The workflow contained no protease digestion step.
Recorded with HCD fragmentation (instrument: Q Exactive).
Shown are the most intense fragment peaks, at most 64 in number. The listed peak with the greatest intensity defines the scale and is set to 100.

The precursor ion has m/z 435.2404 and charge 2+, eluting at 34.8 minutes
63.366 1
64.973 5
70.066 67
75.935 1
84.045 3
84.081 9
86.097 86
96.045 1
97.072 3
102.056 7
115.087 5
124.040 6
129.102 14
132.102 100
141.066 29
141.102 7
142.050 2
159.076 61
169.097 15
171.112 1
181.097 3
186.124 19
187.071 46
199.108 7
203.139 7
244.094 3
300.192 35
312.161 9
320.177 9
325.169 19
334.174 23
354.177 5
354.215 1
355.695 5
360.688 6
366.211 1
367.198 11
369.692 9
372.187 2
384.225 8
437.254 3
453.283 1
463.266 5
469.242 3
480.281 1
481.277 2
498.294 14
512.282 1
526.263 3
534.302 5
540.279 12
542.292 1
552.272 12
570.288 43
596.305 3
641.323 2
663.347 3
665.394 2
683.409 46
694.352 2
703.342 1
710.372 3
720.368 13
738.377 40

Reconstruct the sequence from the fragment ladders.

With a charge of 2+, the precursor at m/z 435.2404 amounts to 868.466 Da as a neutral molecule.

The y ions, taken from the C-terminus, build up from water plus a proton (19.018):
y1 132.102: +113.084 = L/I
y2 203.139: +71.037 = A
y3 300.192: +97.053 = P
y5 498.294: +198.102 = a mass that would fit P + T
y7 683.409: +185.115 = a mass that would fit G + K
The last y ion falls 186.06 short of MH+, which corresponds to a mass that would fit W, or A + D, or E + G

b series (read from the N-terminus; start 1.007, a proton):
b 187.071: +186.064 = a mass that would fit W, or A + D, or E + G
b 244.094: +57.023 = G
b 372.187: +128.093 = K
b 469.242: +97.055 = P
b 570.288: +101.046 = T
b 738.377: +168.089 = a mass that would fit A + P
From: last b ion; to: whole peptide (MH+ - H2O); difference: 113.09 = L/I

That gives [gap 186.064]GKPTPAL; these steps do not settle the rest. Mass does not tell L from I, so L stands for either.

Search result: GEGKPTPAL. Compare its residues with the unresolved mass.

186.064 = GE (calculated 186.064)
Calculated mass 868.465 Da; observed 868.466 Da.

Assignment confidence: confident, 99%
Marked peaks: 132.102: y1 | 86.097: immonium L/I | 70.066: immonium P | 159.076: a2 | 683.409: y7 | 187.071: b2 | 570.288: b6 | 738.377: b8 | 300.192: y3 | 334.174: b7 2+ | 186.124: internal GK | 325.169: b7-H2O 2+ | 169.097: internal PA | 498.294: y5 | 720.368: b8-H2O | 367.198: internal PTPA | 369.692: b8 2+ | 84.081: immonium K-NH3 | 384.225: internal GKPT | 199.108: internal PT | 141.102: internal PA-CO | 203.139: y2 | 102.056: immonium E | 360.688: b8-H2O 2+ | 354.177: b4-H2O | 84.045: immonium E-H2O | 181.097: internal PT-H2O | 469.242: b5 | 244.094: b3 | 665.394: y7-H2O | 372.187: b4 | 480.281: y5-H2O | 542.292: a6 | 171.112: internal PT-CO